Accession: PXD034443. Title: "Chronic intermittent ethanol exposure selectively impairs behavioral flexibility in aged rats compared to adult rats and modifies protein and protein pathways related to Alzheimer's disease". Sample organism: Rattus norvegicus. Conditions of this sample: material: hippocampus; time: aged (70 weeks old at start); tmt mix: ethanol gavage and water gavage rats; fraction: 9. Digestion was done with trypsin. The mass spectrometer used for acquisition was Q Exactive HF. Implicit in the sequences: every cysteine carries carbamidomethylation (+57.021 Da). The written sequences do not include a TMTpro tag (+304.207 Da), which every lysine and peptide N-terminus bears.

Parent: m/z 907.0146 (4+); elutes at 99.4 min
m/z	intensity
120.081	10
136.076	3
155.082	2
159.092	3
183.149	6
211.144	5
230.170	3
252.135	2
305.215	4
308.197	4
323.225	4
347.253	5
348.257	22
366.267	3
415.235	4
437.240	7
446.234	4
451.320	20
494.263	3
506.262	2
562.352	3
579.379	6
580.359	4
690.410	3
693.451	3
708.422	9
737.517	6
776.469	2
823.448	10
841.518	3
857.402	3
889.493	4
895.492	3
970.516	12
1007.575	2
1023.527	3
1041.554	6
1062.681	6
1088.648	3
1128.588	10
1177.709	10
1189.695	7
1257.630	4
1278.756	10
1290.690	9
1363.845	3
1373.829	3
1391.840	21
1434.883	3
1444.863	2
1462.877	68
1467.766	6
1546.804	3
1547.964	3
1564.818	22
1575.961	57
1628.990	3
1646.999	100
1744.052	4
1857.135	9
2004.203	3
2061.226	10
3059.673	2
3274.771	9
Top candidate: KPLDDTLALAPLFGPPLESAFDEQK (0.99)
Share of listed intensity explained: 82%; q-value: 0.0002; Source protein: SH3-containing GRB2-like protein 3-interacting protein 1 (Sgip1, P0DJJ3); Position in protein: 189-213; Taxon: Rattus norvegicus; Observed mass: 3624.029 Da
Explained peaks:
120.081	imm F
155.082	internal GP
183.149	internal PL-CO
211.144	internal PL
252.135	internal GPP
305.215	intact tag
308.197	internal PPL
415.235	internal PLFG
437.240	internal PPLE
451.320	y1
562.352	y2-NH3
579.379	y2
690.410	y3-H2O
708.422	y3
737.517	b1
823.448	y4
970.516	y5
1041.554	y6
1062.681	b4
1128.588	y7
1177.709	b5
1257.630	y8
1278.756	b6
1363.845	a7
1373.829	b7-H2O
1391.840	b7
1434.883	a8
1444.863	b8-H2O
1462.877	b8
1467.766	y10
1546.804	y11-H2O
1547.964	a9
1564.818	y11
1575.961	b9
1628.990	b10-H2O
1646.999	b10
1744.052	b11
1857.135	b12
2004.203	b13
2061.226	b14